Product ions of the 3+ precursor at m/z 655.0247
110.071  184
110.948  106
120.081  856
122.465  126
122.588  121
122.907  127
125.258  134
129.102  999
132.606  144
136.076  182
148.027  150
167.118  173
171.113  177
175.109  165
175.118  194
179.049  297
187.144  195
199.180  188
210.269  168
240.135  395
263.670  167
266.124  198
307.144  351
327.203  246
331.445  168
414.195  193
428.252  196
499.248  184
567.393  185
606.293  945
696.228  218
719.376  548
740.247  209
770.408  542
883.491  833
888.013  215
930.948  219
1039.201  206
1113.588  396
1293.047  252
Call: not identified

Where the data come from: The sample was prepared from Borreliella burgdorferi. Sample details: run type: fraction series; strain: B31-5A4; extract: total proteome, high pH reversed-phase fractionation; fraction: fraction 11.